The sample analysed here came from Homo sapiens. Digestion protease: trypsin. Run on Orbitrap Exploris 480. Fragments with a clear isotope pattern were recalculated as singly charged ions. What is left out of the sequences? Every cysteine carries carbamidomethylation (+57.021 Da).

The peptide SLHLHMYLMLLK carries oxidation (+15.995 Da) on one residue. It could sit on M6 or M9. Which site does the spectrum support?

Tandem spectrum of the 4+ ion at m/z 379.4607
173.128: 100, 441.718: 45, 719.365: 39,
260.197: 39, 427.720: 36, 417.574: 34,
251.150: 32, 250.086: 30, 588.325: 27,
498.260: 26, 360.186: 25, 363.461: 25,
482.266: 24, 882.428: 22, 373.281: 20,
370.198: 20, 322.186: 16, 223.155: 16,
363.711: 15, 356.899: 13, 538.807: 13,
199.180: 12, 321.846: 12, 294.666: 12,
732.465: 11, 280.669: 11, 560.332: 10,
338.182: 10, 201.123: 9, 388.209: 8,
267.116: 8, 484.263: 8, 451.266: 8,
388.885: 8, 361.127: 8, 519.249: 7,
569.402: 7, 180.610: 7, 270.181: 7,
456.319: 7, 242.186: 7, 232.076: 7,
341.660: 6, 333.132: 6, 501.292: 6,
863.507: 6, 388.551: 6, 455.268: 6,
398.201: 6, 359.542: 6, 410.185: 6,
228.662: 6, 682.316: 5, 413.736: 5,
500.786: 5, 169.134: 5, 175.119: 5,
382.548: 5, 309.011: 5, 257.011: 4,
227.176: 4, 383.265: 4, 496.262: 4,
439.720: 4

Looking at b7²⁺ at 441.718, b8²⁺ at 498.260 and b6 at 719.365, the match is with M9, not with M6. M9 is the modified position, so the peptide reads SLHLHMYLM(ox)LLK.

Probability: 99%
Annotation:
y2 +LK: 260.20
y3 +L: 373.28
b2 +SL: 201.12
b3 +H: 338.18
b4 +L: 451.27
b5 +H: 588.33
b5²⁺: 294.67
b6 +M: 719.37
b6²⁺: 360.19
b7 +Y: 882.43
b7²⁺: 441.72
b8²⁺ +L: 498.26
y2-H2O: 242.19
y4-CH4SO: 456.32
y5-CH4SO: 569.40
y6-CH4SO: 732.47
y7-CH4SO: 863.51
a2: 173.13
a5: 560.33
p-CH4SO⁴⁺: 363.46
internal LL-CO: 199.18
internal LH-CO: 223.16
internal LL: 227.18
internal LH: 251.15
internal HLH: 388.21
internal LHLH: 501.29
internal HLHM: 519.25
p-CH4SO⁴⁺ 13C: 363.71